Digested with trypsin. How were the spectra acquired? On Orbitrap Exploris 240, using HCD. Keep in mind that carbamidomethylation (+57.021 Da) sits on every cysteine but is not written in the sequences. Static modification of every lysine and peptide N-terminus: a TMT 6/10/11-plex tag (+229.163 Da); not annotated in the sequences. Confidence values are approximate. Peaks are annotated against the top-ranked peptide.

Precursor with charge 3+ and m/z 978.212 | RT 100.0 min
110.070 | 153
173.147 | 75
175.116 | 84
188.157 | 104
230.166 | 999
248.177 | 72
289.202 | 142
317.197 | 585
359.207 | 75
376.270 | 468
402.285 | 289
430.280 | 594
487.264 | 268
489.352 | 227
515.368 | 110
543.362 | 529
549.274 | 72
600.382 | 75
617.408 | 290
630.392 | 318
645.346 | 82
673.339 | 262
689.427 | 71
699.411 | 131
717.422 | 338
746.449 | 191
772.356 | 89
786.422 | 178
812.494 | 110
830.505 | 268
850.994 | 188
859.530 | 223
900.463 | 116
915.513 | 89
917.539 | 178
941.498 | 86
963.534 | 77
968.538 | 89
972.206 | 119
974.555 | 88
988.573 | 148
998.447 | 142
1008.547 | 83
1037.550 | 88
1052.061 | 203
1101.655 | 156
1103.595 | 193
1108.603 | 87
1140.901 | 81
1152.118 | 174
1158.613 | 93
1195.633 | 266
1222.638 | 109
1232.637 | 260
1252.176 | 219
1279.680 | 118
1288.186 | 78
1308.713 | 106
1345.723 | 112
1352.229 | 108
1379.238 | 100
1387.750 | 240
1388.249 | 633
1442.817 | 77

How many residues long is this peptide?
It has 22 residues.

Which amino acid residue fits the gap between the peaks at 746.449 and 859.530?
The distance between the peaks is 113.081, which fits the residue mass of leucine or isoleucine (L/I), 113.084.

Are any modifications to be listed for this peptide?
Nope.

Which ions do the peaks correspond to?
{"intact tag": 230.166, "b(2)": 430.280, "b(1)": 317.197, "b(3)": 543.362, "y(1)": 376.270, "b(5)": 717.422, "b(4)": 630.392, "y(3)": 617.408, "a(2)": 402.285, "b(6)": 830.505, "y(19)(2+)": 1195.633, "b(10)": 1232.637, "y(2)": 489.352, "y(5)": 859.530, "y(20)(2+)": 1252.176, "y(16)(2+)": 1052.061, "b(9)": 1103.595, "y(4)": 746.449, "y(12)(2+)": 850.994, "b(7)": 917.539, "y(18)(2+)": 1152.118, "y(7)": 1101.655, "y(6)": 988.573, "a(1)": 289.202, "b(5)-18": 699.411, "precursor-18(3+)": 972.206, "b(11)": 1345.723, "a(3)": 515.368, "b(6)-18": 812.494, "b(20)(2+)": 1222.638, "y(21)(2+)": 1308.713, "b(19)(2+)": 1158.613, "y(13)(2+)": 915.513, "b(17)(2+)": 1037.550, "b(8)": 974.555, "y(17)(2+)": 1108.603, "y(15)(2+)": 1008.547, "y(10)-17": 1442.817, "y(3)-17": 600.382, "a(5)": 689.427}

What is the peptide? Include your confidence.
SILSSLSGEELQTTRLELEQLK, probability 99%